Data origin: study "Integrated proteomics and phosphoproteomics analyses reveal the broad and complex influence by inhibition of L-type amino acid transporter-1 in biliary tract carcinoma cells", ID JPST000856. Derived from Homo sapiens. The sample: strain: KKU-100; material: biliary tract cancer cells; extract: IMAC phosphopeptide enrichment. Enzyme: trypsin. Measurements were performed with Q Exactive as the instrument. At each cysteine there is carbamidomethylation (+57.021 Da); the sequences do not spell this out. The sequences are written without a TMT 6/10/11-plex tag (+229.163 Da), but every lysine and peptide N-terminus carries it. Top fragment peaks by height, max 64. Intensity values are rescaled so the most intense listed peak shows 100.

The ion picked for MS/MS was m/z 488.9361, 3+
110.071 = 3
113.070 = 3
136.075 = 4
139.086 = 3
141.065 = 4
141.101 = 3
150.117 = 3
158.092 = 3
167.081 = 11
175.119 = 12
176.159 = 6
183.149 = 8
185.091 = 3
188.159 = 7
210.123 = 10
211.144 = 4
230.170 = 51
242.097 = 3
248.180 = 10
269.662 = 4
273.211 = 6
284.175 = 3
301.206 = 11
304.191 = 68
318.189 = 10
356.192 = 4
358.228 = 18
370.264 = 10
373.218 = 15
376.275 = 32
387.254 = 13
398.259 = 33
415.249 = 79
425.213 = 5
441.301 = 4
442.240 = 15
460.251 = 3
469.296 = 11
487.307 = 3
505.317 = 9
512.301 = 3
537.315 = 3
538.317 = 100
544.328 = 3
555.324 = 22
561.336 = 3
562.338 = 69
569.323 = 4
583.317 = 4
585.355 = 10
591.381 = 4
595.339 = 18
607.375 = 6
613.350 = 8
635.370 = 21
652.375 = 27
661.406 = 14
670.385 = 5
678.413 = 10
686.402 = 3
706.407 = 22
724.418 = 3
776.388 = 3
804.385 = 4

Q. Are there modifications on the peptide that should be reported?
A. Yep: phosphorylation on S4.

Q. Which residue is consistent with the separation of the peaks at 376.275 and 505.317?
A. The interval measures 129.042 and matches glutamate (E), residue mass 129.043.

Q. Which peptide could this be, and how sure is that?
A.
- PAAS(ph)PAVGEK	0.99

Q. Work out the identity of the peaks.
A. 230.170 (tag ion); 370.264 (a(2)); 376.275 (y(1)); 398.259 (b(2)); 415.249 (y(6)^2+); 441.301 (a(3)); 469.296 (b(3)); 487.307 (y(2)-H2O); 505.317 (y(2)); 538.317 (b(4)-H3PO4); 544.328 (y(3)-H2O); 562.338 (y(3)); 635.370 (b(5)-H3PO4); 661.406 (y(4)); 706.407 (b(6)-H3PO4); 776.388 (a(6)); 804.385 (b(6))

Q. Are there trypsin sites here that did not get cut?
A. Missed sites: 0.